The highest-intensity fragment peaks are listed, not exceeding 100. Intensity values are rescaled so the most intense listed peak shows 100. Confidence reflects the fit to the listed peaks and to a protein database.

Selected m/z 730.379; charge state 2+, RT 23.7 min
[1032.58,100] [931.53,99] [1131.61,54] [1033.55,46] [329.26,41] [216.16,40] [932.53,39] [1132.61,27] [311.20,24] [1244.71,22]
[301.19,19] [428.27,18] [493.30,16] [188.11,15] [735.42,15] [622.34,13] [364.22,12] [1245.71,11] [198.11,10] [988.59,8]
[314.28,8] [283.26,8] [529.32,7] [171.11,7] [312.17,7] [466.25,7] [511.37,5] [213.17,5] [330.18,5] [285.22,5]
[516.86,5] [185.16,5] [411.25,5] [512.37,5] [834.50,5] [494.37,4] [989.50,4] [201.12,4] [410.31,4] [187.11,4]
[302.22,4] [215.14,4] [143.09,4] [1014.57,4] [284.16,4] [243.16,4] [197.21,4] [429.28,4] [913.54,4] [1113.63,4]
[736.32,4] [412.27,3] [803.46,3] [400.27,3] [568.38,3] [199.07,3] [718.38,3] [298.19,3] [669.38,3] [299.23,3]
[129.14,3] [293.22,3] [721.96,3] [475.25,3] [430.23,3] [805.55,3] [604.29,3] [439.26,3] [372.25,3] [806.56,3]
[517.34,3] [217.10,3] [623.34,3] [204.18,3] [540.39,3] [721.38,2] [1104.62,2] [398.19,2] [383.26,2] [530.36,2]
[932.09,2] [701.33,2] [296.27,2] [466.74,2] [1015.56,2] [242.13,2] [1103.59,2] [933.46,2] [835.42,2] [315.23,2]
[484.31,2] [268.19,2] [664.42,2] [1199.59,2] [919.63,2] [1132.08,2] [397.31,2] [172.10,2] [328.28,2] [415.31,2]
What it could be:
  NTLVTPVLEEC[Carbamidomethyl]GK - 99%
Mods: carbamidomethylation on C11
Formula: C62H106N16O22S
Bonds covered: 10 of 12
Protein match: 4-hydroxybutyrate--CoA ligase [ADP-forming] (Nmar_0206, A9A1Y1)
Taxon: Nitrosopumilus maritimus
Residues the ladder does not order: N1-T2, G12-K13
Peak annotations:
129.14	y1-H2O
188.11	a2
198.11	b2-H2O
204.18	y2
216.16	b2
301.19	a3
311.20	b3-H2O
329.26	b3
364.22	y3
400.27	a4
410.31	b4-H2O
411.25	b4-NH3
428.27	b4
429.28	b4 isotope
475.25	y4-H2O
493.30	y4
494.37	y4 isotope
511.37	b5-H2O
529.32	b5
530.36	b5 isotope
604.29	y5-H2O
622.34	y5
623.34	y5 isotope
718.38	y6-NH3
735.42	y6
736.32	y6 isotope
834.50	y7
835.42	y7 isotope
913.54	y8-H2O
931.53	y8
1014.57	y9-H2O
1032.58	y9
1033.55	y9 isotope
1113.63	y10-H2O
1131.61	y10
1244.71	y11
1245.71	y11 isotope

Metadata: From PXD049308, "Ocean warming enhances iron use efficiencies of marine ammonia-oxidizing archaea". The sample analysed here came from Nitrosopumilus maritimus SCM1. Sample conditions: strain: SCM1; material: whole cells; medium: trace metal clean medium with 1 mM ammonia. Peptides were produced with trypsin as the protease. The instrument in this experiment was Orbitrap Fusion. Fragment tolerance: 0.5 m/z.